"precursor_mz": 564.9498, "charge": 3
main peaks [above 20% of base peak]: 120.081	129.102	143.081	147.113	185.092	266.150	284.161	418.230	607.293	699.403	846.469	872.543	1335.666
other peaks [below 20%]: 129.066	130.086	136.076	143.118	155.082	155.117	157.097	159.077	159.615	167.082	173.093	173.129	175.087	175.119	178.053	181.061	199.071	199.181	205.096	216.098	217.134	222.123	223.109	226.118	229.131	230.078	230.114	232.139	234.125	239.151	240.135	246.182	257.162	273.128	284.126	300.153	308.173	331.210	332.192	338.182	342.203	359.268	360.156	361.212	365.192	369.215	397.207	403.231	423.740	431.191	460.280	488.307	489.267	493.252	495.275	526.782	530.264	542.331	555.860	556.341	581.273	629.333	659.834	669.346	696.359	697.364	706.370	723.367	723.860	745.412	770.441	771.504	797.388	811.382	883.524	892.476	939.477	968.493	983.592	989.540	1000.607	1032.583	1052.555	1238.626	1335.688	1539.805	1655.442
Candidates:
1. AASQPGELKDW[+31.9898]FVGR, 85%
PTMs: dioxidation on W11
Molecular formula: C75H113N21O24
Theoretical neutral mass: 1691.8267 Da
Mass error: +0.5 ppm
Matched intensity: 25%
Precursor neutral mass: 1691.828 Da
Residues the ladder does not order: G6-E7, W11-F12
What each peak is: 175.119 y(1) +R, 232.139 y(2) +G, 331.210 y(3) +V, 696.359 y(5) +W[+31.9898]F, 811.382 y(6) +D, 939.477 y(7) +K, 1052.555 y(8) +L, 526.782 y(8)++, 1238.626 y(10) +GE, 1335.666 y(11) +P, 143.081 b(2) +AA, 230.114 b(3) +S, 659.834 y(11)-NH3++, 723.367 y(12)-H2O++, 723.860 y(12)-NH3++, 284.126 PGE internal, 397.207 PGEL internal, 120.081 imm. F

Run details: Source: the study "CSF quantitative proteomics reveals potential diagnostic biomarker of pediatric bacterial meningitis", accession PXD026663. Biological source: Homo sapiens. Recorded for this sample: material: cerebrospinal fluid. The peptides result from digestion with trypsin. For these measurements the instrument was Q Exactive. Fragments with a clear isotope pattern were recalculated as singly charged ions.